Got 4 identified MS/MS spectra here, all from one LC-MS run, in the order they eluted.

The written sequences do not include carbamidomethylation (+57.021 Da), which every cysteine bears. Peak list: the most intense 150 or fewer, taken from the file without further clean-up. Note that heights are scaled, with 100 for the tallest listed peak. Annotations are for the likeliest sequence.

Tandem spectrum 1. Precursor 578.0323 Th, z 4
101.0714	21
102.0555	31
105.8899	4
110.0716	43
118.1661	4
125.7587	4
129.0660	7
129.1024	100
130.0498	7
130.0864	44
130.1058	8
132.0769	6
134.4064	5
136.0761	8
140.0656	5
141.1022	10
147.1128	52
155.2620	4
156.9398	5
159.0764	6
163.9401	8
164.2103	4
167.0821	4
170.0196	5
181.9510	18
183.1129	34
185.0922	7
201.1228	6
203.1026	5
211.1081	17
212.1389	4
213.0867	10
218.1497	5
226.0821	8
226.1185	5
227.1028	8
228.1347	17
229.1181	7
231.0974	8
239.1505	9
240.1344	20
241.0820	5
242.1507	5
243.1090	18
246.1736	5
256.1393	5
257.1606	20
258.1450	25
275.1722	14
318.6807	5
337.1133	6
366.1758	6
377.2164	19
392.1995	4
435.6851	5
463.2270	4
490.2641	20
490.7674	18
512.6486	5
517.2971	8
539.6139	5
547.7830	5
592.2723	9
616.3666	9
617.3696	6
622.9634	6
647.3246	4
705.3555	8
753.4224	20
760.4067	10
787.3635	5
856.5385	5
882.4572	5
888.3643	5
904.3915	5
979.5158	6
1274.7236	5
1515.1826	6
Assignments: 147.1128 y1 +K, 275.1722 y2 +Q, 517.2971 y4 +EI, 616.3666 y5 +V, 753.4224 y6 +H, 377.2164 y6^2, 882.4572 y7 +E, 979.5158 y8 +P, 490.2641 y8^2, 228.1347 b2 +LN, 129.1024 y1-H2O, 130.0864 y1-NH3, 257.1606 y2-H2O, 258.1450 y2-NH3, 211.1081 b2-NH3, 366.1758 internal-EHV, 463.2270 internal-PEHV, 592.2723 internal-PEHVE, 705.3555 internal-PEHVEI, 101.0714 Imm-Q, 102.0555 Imm-E, 110.0716 Imm-H, 130.1058 y1-H2O M+1, 490.7674 y8^2 M+1, 617.3696 y5 M+1
First choice: LNQQKTEEEDNPEHVEIQK at M+1
Posterior probability: 90%
Other candidates: none in contention
Organism: Mus musculus; Order not shown by the fragments: L1-N2, Q3-N11, E16-I17

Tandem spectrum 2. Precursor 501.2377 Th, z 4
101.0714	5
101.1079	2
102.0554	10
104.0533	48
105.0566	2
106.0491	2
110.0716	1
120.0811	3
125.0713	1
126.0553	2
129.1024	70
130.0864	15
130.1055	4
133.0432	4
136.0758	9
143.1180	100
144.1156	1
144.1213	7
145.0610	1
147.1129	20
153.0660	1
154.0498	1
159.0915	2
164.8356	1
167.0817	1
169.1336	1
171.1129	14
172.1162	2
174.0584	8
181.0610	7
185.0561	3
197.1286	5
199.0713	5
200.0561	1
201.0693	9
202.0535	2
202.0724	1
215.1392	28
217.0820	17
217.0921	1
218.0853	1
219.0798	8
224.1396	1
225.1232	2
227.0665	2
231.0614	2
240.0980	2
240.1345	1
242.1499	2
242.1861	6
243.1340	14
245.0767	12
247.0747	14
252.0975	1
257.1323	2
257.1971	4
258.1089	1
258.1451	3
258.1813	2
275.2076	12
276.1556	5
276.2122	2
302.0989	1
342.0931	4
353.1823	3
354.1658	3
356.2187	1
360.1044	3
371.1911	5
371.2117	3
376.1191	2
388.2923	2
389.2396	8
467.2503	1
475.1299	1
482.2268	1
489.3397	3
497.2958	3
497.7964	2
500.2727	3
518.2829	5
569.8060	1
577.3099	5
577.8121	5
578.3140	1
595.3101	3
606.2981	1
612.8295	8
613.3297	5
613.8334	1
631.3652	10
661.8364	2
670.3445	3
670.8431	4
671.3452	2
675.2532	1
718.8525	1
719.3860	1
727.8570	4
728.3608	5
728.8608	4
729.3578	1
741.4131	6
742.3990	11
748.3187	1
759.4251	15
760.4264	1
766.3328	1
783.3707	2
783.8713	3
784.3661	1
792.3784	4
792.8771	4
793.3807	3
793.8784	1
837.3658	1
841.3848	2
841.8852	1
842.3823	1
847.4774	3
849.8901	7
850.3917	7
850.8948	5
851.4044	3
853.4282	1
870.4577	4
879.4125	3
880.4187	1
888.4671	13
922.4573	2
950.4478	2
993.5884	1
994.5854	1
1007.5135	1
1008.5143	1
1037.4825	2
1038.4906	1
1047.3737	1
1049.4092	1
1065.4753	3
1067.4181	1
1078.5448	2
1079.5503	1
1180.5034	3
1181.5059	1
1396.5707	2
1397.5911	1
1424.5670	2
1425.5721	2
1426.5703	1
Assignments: 147.1129 y1 +K, 275.2076 y2 +K, 388.2923 y3 +L, 489.3397 y4 +T, 993.5884 y8, 497.2958 y8^2, 577.3099 y9^2 +C, 612.8295 y10^2 +A, 670.3445 y11^2 +D, 727.8570 y12^2 +D, 792.3784 y13^2 +E, 849.8901 y14^2 +D, 171.1129 b2 +GI, 129.1024 y1-H2O, 130.0864 y1-NH3, 257.1971 y2-H2O, 258.1813 y2-NH3, 661.8364 y11-NH3^2, 718.8525 y12-H2O^2, 783.3707 y13-H2O^2, 783.8713 y13-NH3^2, 841.3848 y14-NH3^2, 143.1180 a2, 197.1286 internal-TL-H2O, 215.1392 internal-TL, 217.0820 internal-DE-CO, 219.0798 internal-MD-CO, 227.0665 internal-DE-H2O, 231.0614 internal-DD, 242.1861 internal-LK, 245.0767 internal-DE, 247.0747 internal-MD, 302.0989 internal-DDA, 342.0931 internal-DED-H2O, 360.1044 internal-DED, 376.1191 internal-MDE, 475.1299 internal-DEDD, 101.0714 Imm-Q, 101.1079 Imm-K, 102.0554 Imm-E, 104.0533 Imm-M, 133.0432 Imm-C(cam), 136.0758 Imm-Y, 105.0566 Imm-M M+1, 130.1055 y1-H2O M+1, 144.1213 a2 M+1, 172.1162 b2 M+1, 218.0853 internal-DE-CO M+1, 276.2122 y2 M+1, 497.7964 y8^2 M+1, 577.8121 y9^2 M+1, 578.3140 y9^2 M+2, 613.3297 y10^2 M+1, 613.8334 y10^2 M+2, 670.8431 y11^2 M+1, 671.3452 y11^2 M+2, 728.3608 y12^2 M+1, 728.8608 y12^2 M+2, 729.3578 y12^2 M+3, 784.3661 y13-NH3^2 M+1, 792.8771 y13^2 M+1, 793.3807 y13^2 M+2, 793.8784 y13^2 M+3, 841.8852 y14-NH3^2 M+1, 842.3823 y14-NH3^2 M+2, 850.3917 y14^2 M+1, 850.8948 y14^2 M+2, 994.5854 y8 M+1
First choice: GIMDEDDACGRQYTLKK at M+2
Posterior probability: 99%
Other candidates: none in contention
Organism: Mus musculus; Order not shown by the fragments: G1-I2, G10-Y13

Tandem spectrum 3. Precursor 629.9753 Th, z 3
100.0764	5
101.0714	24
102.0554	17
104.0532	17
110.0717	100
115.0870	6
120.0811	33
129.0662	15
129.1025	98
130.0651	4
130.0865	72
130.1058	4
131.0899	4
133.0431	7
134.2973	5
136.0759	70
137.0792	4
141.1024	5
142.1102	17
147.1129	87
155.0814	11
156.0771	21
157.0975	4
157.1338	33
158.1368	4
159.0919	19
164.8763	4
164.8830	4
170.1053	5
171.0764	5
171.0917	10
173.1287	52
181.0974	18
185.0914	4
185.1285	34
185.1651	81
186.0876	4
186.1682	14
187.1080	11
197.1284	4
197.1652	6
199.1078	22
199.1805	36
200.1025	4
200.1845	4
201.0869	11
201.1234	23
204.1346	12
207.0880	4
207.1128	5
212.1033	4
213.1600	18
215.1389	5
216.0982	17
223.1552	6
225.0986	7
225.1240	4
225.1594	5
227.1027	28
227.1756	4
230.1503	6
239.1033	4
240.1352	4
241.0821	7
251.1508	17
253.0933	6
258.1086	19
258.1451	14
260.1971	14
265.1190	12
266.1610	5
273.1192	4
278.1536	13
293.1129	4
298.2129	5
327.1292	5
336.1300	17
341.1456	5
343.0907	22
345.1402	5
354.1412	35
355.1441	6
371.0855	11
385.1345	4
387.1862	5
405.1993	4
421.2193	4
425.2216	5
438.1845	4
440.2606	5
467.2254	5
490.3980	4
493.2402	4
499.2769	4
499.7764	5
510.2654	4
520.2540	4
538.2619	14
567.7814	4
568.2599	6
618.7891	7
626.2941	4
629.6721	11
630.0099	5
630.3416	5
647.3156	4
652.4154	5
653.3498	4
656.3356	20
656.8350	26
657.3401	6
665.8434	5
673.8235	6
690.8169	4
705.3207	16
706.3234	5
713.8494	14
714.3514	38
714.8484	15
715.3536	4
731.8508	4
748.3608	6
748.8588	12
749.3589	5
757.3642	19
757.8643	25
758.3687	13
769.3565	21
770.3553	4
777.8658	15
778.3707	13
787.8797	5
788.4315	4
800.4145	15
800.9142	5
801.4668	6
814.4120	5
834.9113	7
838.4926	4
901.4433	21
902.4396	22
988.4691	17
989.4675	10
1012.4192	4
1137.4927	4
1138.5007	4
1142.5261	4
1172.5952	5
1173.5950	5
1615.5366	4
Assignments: 147.1129 y1 +K, 278.1536 y2 +M, 425.2216 y3 +F, 769.3565 y6 +SQE, 1137.4927 y10, 618.7891 y11^2 +V, 354.1412 b3 +TDH, 467.2254 b4 +L, 538.2619 b5 +A, 731.8508 b14^2, 129.1025 y1-H2O, 130.0865 y1-NH3, 336.1300 b3-H2O, 520.2540 b5-H2O, 510.2654 a5, 298.2129 internal-LAL, 327.1292 internal-SQE-H2O, 345.1402 internal-SQE, 101.0714 Imm-Q, 102.0554 Imm-E, 104.0532 Imm-M, 110.0717 Imm-H, 120.0811 Imm-F, 130.1058 y1-H2O M+1, 131.0899 y1-NH3 M+1, 355.1441 b3 M+1, 770.3553 y6 M+1, 1138.5007 y10 M+1
First choice: TDHLALVGSSHSQEFMK at M+1
Posterior probability: 99%
Other candidates: none in contention
Organism: Mus musculus; Order not shown by the fragments: T1-H3, G8-H11, S12-E14

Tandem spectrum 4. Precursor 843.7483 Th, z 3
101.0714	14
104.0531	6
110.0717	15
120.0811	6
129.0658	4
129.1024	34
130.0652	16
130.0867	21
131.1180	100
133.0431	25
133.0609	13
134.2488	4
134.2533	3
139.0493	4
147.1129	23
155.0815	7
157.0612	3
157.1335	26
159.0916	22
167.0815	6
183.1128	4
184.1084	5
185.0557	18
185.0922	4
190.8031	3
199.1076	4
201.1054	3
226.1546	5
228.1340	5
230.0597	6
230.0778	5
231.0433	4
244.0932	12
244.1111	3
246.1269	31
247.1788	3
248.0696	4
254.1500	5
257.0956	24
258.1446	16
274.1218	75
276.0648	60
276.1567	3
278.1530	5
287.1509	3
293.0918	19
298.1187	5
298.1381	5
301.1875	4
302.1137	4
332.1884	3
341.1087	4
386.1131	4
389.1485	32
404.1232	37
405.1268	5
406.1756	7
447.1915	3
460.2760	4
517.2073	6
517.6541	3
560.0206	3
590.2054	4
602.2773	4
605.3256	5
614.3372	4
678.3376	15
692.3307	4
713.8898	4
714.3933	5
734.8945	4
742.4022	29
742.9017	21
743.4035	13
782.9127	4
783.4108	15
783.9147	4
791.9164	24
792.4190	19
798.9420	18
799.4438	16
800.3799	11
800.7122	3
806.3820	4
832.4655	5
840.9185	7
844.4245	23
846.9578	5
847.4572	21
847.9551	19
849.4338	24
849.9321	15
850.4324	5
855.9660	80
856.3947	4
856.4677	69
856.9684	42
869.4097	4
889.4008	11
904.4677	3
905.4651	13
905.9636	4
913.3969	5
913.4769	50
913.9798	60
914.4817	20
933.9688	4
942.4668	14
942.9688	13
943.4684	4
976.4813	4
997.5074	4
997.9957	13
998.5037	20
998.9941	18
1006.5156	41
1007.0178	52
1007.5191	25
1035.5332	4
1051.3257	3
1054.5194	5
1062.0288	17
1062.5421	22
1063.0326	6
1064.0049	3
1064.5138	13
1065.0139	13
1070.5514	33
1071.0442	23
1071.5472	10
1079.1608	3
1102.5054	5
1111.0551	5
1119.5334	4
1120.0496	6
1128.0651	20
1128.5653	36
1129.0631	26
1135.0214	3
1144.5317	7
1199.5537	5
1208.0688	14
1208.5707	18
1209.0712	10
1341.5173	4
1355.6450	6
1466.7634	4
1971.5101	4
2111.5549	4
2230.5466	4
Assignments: 147.1129 y1 +K, 276.1567 y2 +E, 460.2760 y4 +AL, 713.8898 y12^2, 742.4022 y13^2 +G, 798.9420 y14^2 +L, 855.9660 y15^2 +N, 913.4769 y16^2 +D, 1006.5156 y17^2 +W, 1070.5514 y18^2 +Q, 1128.0651 y19^2 +D, 1208.0688 y20^2 +C, 274.1218 b2 +IC, 389.1485 b3 +D, 517.2073 b4 +Q, 129.1024 y1-H2O, 130.0867 y1-NH3, 258.1446 y2-H2O, 605.3256 y10-NH3^2, 1466.7634 y13-NH3, 846.9578 y15-H2O^2, 847.4572 y15-NH3^2, 904.4677 y16-H2O^2, 997.5074 y17-H2O^2, 997.9957 y17-NH3^2, 1062.0288 y18-NH3^2, 1199.5537 y20-NH3^2, 246.1269 a2, 228.1340 internal-NL, 230.0778 internal-DN, 244.0932 internal-DQ, 248.0696 internal-CD-CO, 276.0648 internal-CD, 302.1137 internal-WD, 404.1232 internal-CDQ, 590.2054 internal-CDQW, 101.0714 Imm-Q, 110.0717 Imm-H, 133.0431 Imm-C(cam), 159.0916 Imm-W, 405.1268 internal-CDQ M+1, 714.3933 y12^2 M+1, 742.9017 y13^2 M+1, 743.4035 y13^2 M+2, 799.4438 y14^2 M+1, 847.9551 y15-NH3^2 M+1, 856.4677 y15^2 M+1, 856.9684 y15^2 M+2, 913.9798 y16^2 M+1, 914.4817 y16^2 M+2, 998.5037 y17-NH3^2 M+1, 1007.0178 y17^2 M+1, 1007.5191 y17^2 M+2, 1071.0442 y18^2 M+1, 1071.5472 y18^2 M+2, 1128.5653 y19^2 M+1, 1129.0631 y19^2 M+2, 1208.5707 y20^2 M+1, 1209.0712 y20^2 M+2
First choice: ICDQWDNLGSLTHSRREALEK at M+1
Posterior probability: 99%
Other candidates: none in contention
Organism: Mus musculus; Order not shown by the fragments: S10-E17, A18-L19

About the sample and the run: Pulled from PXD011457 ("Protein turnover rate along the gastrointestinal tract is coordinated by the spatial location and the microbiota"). Species: Mus musculus. Experimental condition: fraction: SAX fraction pH 3. enzyme=trypsin. These are HCD spectra.